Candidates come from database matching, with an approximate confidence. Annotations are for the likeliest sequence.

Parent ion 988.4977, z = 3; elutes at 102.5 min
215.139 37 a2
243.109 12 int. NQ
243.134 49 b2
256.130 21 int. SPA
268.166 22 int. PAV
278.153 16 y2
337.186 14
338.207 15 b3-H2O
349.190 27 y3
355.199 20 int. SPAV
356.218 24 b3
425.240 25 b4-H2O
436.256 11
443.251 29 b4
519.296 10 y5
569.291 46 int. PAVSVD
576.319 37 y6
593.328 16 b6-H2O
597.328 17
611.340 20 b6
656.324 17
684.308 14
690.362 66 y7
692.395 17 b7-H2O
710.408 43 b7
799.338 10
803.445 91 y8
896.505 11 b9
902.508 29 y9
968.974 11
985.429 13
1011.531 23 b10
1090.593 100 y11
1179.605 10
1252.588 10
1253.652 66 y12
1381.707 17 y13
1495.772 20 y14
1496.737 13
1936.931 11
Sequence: ELLSPAVSVDPASW[+15.9949]NQYTSVLNGGLAMK
How sure: very likely, 90%
Also possible: ELLSPAVSVDP[+15.9949]ASWNQYTSVLNGGLAMK [long shot, 10%]
Same sequence; the site is what is uncertain.
Calculated monoisotopic mass: 2962.4746 Da | Precursor mass error: -1.1 ppm | Cleavages seen: 18 of 27 | Protein: Sal-like protein 4 (Sall4, Q8BX22) | Organism: Mus musculus | Precursor neutral mass: 2962.471 Da

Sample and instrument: The sample was taken from Mus musculus. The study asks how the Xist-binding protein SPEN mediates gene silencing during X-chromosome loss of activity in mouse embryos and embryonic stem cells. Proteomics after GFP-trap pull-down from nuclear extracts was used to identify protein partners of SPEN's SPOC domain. Experimental condition: material: nuclear extract; extract: GFP-trap immunoprecipitate. Proteolysis: trypsin. Acquisition details: instrument Q Exactive HF-X, fragmentation HCD.